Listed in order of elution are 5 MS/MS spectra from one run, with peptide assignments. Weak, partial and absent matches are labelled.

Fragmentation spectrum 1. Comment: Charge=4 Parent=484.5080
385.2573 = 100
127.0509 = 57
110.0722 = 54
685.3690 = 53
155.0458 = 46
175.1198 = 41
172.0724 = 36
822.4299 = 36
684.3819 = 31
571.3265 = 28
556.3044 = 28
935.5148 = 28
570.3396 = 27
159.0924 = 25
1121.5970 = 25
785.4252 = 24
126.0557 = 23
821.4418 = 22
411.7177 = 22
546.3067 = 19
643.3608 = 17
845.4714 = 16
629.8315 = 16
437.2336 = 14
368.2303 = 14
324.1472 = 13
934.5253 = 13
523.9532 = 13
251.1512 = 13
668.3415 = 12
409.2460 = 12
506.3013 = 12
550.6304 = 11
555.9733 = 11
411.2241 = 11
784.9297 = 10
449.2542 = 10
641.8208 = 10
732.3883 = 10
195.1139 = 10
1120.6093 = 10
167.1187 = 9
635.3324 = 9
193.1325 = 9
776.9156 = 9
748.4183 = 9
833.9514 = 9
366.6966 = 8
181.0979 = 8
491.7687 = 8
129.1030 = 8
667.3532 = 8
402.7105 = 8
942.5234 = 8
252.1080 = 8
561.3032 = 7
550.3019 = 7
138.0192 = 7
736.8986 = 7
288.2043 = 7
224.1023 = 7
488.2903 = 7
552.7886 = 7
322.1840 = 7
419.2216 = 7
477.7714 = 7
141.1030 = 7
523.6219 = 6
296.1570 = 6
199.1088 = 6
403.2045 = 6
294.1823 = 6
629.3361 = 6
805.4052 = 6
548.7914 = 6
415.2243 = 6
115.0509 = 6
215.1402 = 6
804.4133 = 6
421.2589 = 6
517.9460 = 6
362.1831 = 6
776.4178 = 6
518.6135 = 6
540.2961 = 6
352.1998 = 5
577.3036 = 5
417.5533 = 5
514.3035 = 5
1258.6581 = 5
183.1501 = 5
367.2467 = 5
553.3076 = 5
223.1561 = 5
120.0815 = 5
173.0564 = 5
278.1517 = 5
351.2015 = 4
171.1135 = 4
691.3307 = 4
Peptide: GNPPPTLHWLHNGQ(+0.98)PLR, 60%; GNPPPTLHWLHN(+0.98)GQPLR, 35%
Interpreted peaks (first sequence): 175.12: y1 | 288.20: y2 | 385.26: y3 | 193.13: y3^2+ | 514.30: y4 | 571.33: y5 | 685.37: y6 | 822.43: y7 | 411.72: y7^2+ | 935.51: y8 | 1121.60: y9 | 561.30: y9^2+ | 1258.66: y10 | 629.83: y10^2+ | 736.90: y12^2+ | 785.43: y13^2+ | 523.95: y13^3+ | 833.95: y14^2+ | 556.30: y14^3+ | 172.07: b2 | 417.55: b11^3+ | 367.25: y3-H2O | 368.23: y3-NH3 | 668.34: y6-NH3 | 805.41: y7-NH3 | 403.20: y7-NH3^2+ | 552.79: y9-NH3^2+ | 776.42: y13-H2O^2+ | 776.92: y13-NH3^2+ | 155.05: b2-NH3 | 548.79: b10-NH3^2+ | 167.12: internal PP-CO | 171.11: internal PT-CO | 181.10: internal PT-H2O | 195.11: internal PP | 199.11: internal PT | 215.14: internal TL | 223.16: internal LH-CO | 251.15: internal LH | 324.15: internal HW | 352.20: internal TLH | 409.25: internal PPTL | 437.23: internal LHW | 449.25: internal PTLH | 506.30: internal PPPTL | 546.31: internal PPTLH | 635.33: internal PTLHW | 643.36: internal PPPTLH | 732.39: internal PPTLHW | 748.42: internal PTLHWL | 110.07: imm H | 159.09: imm W

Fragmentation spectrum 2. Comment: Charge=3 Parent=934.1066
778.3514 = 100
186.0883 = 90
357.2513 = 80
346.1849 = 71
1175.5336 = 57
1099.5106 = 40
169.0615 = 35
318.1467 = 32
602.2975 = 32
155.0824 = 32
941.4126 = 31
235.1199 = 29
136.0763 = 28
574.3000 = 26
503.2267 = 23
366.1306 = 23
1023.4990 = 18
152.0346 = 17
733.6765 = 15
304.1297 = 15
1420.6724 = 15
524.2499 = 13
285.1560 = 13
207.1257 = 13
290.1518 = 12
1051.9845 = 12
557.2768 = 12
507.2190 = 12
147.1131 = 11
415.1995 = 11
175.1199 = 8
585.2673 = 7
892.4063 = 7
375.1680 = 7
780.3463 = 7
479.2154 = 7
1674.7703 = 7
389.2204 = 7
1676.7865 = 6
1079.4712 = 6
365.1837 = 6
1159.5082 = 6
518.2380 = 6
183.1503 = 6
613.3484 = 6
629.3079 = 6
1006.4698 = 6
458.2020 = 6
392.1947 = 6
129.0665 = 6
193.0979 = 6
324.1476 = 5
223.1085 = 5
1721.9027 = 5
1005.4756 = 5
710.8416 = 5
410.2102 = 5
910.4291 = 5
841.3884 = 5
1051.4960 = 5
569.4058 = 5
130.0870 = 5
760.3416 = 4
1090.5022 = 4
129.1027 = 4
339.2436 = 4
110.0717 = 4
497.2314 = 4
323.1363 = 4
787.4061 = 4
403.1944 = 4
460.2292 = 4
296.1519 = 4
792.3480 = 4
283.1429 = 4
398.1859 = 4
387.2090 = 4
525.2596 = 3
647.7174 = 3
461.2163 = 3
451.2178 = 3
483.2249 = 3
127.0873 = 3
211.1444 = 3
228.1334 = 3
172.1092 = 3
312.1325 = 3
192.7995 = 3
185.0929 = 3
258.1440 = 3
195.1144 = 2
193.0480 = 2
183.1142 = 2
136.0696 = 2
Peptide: GQVPGYPPSQNPGMTLPHYPYGDGNR selected as M+1, 90%
Interpreted peaks: 175.12: y1 | 346.18: y3 | 461.22: y4 | 518.24: y5 | 778.35: y7 | 941.41: y8 | 1175.53: y10 | 1674.77: y15 | 1099.51: y20^2+ | 186.09: b2 | 285.16: b3 | 602.30: b6 | 760.34: y7-H2O | 780.35: y14-H2O^2+ | 1090.50: y20-H2O^2+ | 169.06: b2-NH3 | 365.18: b4-NH3 | 585.27: b6-NH3 | 1051.50: b20-NH3^2+ | 574.30: a6 | 127.09: internal PG-CO | 155.08: internal PG | 183.15: internal LP-CO | 185.09: internal PS | 195.11: internal PP | 207.13: internal PH-CO | 211.14: internal LP | 228.13: internal QV | 235.12: internal PH | 318.15: internal PGY | 398.19: internal PHY | 415.20: internal PGYP | 524.25: internal PPSQN | 110.07: imm H | 136.08: imm Y

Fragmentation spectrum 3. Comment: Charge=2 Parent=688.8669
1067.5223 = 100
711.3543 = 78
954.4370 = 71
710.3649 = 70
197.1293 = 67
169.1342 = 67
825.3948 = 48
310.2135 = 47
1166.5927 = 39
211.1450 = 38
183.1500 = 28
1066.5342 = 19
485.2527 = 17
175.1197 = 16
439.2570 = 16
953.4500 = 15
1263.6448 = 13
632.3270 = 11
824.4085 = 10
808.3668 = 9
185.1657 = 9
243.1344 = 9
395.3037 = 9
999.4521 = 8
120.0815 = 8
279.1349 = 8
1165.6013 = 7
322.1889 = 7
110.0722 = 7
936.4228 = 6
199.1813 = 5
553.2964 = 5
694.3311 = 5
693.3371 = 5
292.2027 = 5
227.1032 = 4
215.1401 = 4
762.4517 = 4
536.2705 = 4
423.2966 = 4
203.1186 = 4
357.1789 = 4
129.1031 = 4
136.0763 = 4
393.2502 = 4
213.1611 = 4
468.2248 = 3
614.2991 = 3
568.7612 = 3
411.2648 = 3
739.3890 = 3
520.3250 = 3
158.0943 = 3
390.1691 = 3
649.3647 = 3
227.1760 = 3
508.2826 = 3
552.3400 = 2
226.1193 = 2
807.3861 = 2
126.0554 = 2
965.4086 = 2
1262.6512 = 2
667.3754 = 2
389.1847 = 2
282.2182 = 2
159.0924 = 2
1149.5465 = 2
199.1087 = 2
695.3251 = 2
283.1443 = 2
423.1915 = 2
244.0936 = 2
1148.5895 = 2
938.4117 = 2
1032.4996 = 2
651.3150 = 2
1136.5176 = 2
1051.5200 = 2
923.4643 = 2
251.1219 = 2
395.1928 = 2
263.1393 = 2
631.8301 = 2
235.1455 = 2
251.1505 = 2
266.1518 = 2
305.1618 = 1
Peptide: IPVIENPQ(+0.98)YFR, 60%; IPVIEN(+0.98)PQYFR, 35%
Interpreted peaks (first sequence): 175.12: y1 | 322.19: y2 | 485.25: y3 | 614.30: y4 | 711.35: y5 | 825.39: y6 | 954.44: y7 | 1067.52: y8 | 1166.59: y9 | 1263.64: y10 | 632.33: y10^2+ | 211.15: b2 | 310.21: b3 | 423.30: b4 | 552.34: b5 | 158.09: y1-NH3 | 305.16: y2-NH3 | 468.22: y3-NH3 | 694.33: y5-NH3 | 808.37: y6-NH3 | 936.42: y7-H2O | 1148.59: y9-H2O | 292.20: b3-H2O | 649.36: b6-NH3 | 183.15: a2 | 282.22: a3 | 395.30: a4 | 169.13: internal PV-CO | 185.17: internal VI-CO | 197.13: internal PV | 199.11: internal PQ(+0.98)-CO | 213.16: internal VI | 215.14: internal IE-CO | 227.10: internal PQ(+0.98) | 243.13: internal IE | 244.09: internal EN | 357.18: internal IEN | 390.17: internal PQ(+0.98)Y | 439.26: internal PVIE | 120.08: imm F | 136.08: imm Y

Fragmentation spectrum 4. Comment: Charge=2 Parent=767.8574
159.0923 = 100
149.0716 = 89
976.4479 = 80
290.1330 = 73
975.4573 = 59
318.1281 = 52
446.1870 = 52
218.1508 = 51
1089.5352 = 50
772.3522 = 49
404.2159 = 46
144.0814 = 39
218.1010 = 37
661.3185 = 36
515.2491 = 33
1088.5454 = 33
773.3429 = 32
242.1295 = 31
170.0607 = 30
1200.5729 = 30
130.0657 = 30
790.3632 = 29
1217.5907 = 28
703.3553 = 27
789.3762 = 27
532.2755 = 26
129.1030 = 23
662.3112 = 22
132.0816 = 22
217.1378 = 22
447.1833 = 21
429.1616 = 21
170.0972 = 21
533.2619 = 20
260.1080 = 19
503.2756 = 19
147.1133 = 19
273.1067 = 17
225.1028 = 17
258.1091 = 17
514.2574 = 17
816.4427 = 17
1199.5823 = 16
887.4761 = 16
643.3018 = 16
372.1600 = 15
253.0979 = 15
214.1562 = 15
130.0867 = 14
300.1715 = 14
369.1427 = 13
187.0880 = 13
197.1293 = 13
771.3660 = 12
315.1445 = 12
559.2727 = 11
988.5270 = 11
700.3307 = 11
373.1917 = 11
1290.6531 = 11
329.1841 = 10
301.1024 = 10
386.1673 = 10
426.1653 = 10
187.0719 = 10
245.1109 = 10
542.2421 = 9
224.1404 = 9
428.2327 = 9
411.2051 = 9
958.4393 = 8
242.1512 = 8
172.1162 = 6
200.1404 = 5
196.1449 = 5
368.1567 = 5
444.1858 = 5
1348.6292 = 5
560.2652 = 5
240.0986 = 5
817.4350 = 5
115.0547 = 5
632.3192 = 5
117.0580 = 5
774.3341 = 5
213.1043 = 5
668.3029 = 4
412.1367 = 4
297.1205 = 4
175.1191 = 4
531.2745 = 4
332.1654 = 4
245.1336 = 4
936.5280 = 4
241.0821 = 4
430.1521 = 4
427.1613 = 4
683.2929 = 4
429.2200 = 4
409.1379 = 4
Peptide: WMQLWQ(+0.98)EQGEAK, 95%
Interpreted peaks: 147.11: y1 | 218.15: y2 | 404.22: y4 | 532.28: y5 | 661.32: y6 | 790.36: y7 | 976.45: y8 | 1089.54: y9 | 1217.59: y10 | 1348.63: y11 | 318.13: b2 | 446.19: b3 | 559.27: b4 | 129.10: y1-H2O | 130.09: y1-NH3 | 200.14: y2-H2O | 329.18: y3-H2O | 515.25: y5-NH3 | 643.30: y6-H2O | 772.35: y7-H2O | 773.34: y7-NH3 | 958.44: y8-H2O | 1199.58: y10-H2O | 429.16: b3-NH3 | 542.24: b4-NH3 | 290.13: a2 | 531.27: a4 | 187.07: internal GE | 214.16: internal QL-CO | 240.10: internal EQ-H2O | 242.15: internal QL | 258.11: internal EQ | 260.11: internal MQ | 300.17: internal LW | 373.19: internal MQL | 386.17: internal QGEA | 428.23: internal QLW | 159.09: imm W

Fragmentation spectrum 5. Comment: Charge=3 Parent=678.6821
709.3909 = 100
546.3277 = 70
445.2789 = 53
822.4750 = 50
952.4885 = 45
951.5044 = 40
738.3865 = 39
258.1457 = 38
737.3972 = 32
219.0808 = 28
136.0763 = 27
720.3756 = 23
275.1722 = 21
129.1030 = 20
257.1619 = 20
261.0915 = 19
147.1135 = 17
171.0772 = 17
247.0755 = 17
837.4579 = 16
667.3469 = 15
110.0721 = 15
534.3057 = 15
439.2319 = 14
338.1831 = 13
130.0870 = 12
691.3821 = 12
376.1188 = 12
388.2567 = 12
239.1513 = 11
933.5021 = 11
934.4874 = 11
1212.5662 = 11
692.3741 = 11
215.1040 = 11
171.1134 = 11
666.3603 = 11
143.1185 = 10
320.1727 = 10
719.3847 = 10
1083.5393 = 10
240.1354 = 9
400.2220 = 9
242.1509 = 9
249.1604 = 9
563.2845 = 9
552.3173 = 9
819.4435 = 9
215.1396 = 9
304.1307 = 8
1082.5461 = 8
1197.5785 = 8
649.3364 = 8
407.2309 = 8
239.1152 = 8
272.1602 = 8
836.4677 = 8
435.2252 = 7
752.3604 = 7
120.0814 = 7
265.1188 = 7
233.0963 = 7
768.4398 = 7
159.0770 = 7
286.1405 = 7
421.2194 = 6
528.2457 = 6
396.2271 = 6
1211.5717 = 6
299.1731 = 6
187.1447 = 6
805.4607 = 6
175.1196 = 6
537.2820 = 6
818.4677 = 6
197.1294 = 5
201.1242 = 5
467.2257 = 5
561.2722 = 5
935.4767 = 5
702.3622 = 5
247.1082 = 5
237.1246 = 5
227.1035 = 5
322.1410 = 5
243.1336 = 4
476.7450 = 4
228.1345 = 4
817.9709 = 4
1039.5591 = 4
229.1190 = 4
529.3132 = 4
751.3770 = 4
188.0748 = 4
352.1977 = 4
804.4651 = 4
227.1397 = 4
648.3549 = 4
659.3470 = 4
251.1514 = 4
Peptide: SLHTLN(+0.98)AVDMELYTGLQK, 99%
Interpreted peaks: 147.11: y1 | 275.17: y2 | 388.26: y3 | 445.28: y4 | 546.33: y5 | 709.39: y6 | 822.48: y7 | 1197.58: y10 | 201.12: b2 | 338.18: b3 | 439.23: b4 | 552.32: b5 | 667.35: b6 | 738.39: b7 | 837.46: b8 | 952.49: b9 | 476.75: b9^2+ | 1212.57: b11 | 129.10: y1-H2O | 130.09: y1-NH3 | 257.16: y2-H2O | 258.15: y2-NH3 | 691.38: y6-H2O | 804.47: y7-H2O | 933.50: y8-H2O | 934.49: y8-NH3 | 320.17: b3-H2O | 421.22: b4-H2O | 534.31: b5-H2O | 649.34: b6-H2O | 720.38: b7-H2O | 819.44: b8-H2O | 143.12: internal AV-CO | 159.08: internal TG | 171.11: internal AV | 187.14: internal TL-CO | 197.13: internal TL-H2O | 215.10: internal VD | 215.14: internal TL | 219.08: internal DM-CO | 229.12: internal LN(+0.98) | 233.10: internal ME-CO | 237.12: internal YT-CO | 239.12: internal HT | 242.15: internal LQ | 243.13: internal EL | 247.08: internal DM | 247.11: internal YT-H2O | 251.15: internal LH | 261.09: internal ME | 265.12: internal YT | 272.16: internal TGL | 286.14: internal N(+0.98)AV | 299.17: internal GLQ | 304.13: internal YTG-H2O | 322.14: internal YTG | 352.20: internal LHT | 376.12: internal DME | 400.22: internal TGLQ | 435.23: internal LYTG | 467.23: internal HTLN(+0.98) | 110.07: imm H | 136.08: imm Y

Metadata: Sample origin: Homo sapiens. The peptides come from proteins digested with trypsin. Fragmentation used: HCD.